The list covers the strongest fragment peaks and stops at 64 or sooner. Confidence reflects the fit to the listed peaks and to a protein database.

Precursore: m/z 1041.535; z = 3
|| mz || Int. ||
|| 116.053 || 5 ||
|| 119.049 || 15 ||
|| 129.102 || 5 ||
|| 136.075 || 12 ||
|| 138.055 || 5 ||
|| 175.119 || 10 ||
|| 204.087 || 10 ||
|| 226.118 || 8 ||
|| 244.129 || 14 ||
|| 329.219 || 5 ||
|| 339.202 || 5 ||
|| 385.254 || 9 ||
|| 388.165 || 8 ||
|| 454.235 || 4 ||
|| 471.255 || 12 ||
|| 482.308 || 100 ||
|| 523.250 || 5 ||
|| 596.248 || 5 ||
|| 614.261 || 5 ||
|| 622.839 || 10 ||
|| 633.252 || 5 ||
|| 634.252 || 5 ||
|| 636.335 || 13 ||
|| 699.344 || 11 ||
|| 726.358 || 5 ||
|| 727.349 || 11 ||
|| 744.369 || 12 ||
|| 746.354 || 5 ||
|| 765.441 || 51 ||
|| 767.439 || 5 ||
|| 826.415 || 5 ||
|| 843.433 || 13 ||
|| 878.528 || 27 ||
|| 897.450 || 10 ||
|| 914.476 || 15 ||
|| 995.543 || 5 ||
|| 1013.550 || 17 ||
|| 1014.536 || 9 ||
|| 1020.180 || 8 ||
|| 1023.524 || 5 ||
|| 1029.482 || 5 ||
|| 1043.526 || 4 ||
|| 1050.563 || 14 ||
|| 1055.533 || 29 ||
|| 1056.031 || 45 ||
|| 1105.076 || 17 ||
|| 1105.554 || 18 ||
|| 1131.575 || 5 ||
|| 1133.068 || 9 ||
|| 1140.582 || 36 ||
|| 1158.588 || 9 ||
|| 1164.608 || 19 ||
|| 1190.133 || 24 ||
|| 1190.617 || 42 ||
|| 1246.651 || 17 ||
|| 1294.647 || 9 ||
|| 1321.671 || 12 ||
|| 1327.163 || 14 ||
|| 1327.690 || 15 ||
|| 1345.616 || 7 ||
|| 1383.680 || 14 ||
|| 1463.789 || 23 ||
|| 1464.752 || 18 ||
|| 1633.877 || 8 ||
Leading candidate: VGSLNC(cam)IVAVSQNM(ox)GIGKNGDLPWPPLRN
Chance of being right: 90%
Elemental formula: C135H220N40O41S2
Theoretical neutral mass: 3121.5801 Da
Cleavages seen: 11 of 28
From protein: Dihydrofolate reductase (DHFR, P00374)
Taxon: Homo sapiens
Order taken from the database: V1-S3, S11-M14, G15-I16, G17-N19, G20-N29
Annotation: {"1164.608": "y10", "1463.789": "y13", "1633.877": "y15", "1055.533": "y19^2", "1105.076": "y20^2", "1140.582": "y21^2", "1190.133": "y22^2", "1246.651": "y23^2", "1383.680": "y25^2", "244.129": "b3", "471.255": "b5", "744.369": "b7", "843.433": "b8", "914.476": "b9", "1013.550": "b10", "1023.524": "y19-CH4SO^2", "1131.575": "y21-H2O^2", "226.118": "b3-H2O", "339.202": "b4-H2O", "454.235": "b5-NH3", "614.261": "b6-NH3", "726.358": "b7-H2O", "727.349": "b7-NH3", "826.415": "b8-NH3", "897.450": "b9-NH3", "995.543": "b10-H2O", "129.102": "a2", "388.165": "internal-LNC(cam)", "1056.031": "y19^2 isotope"}

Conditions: Sample origin: Homo sapiens. Recorded for this sample: strain: Jurkat; extract: K-GG peptide immunoprecipitation; method: SILAC triple labelling (light/medium/heavy), basic reversed-phase fractionation; fraction: basic reversed-phase fraction 1. Fragmentation mode: HCD.